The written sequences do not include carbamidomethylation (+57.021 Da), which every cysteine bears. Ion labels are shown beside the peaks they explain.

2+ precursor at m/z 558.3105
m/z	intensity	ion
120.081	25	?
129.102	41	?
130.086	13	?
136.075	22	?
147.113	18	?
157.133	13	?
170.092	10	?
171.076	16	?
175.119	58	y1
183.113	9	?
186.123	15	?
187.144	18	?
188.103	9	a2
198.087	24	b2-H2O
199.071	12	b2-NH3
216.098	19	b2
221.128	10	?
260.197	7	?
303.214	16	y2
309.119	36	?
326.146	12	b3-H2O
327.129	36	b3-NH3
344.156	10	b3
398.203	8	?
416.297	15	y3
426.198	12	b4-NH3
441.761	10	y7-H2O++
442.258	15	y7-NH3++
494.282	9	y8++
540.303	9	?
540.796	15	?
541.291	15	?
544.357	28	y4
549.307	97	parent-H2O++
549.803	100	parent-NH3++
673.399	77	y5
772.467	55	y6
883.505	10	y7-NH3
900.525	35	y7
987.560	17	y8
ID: QSQVEQLKR (prob. 99%)
Modifications: none
Formula: C46H82N16O16
Theoretical neutral mass: 1114.6095 Da
Precursor error: -2.7 ppm
Source protein: B30.2/SPRY domain-containing protein (si:ch211-14a17.10, A0A8P4GA14)
Protein's organism: Dicentrarchus labrax
Observed mass: 1114.606 Da
Specificity: one end was not made by the enzyme

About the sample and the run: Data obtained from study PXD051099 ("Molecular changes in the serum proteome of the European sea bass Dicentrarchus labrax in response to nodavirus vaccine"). This sample is of Dicentrarchus labrax origin. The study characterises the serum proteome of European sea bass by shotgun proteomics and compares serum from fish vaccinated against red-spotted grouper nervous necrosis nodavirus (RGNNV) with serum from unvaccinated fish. Sample details: material: blood serum. Protease: trypsin. The mass spectrometer used for acquisition was Orbitrap Exploris 480.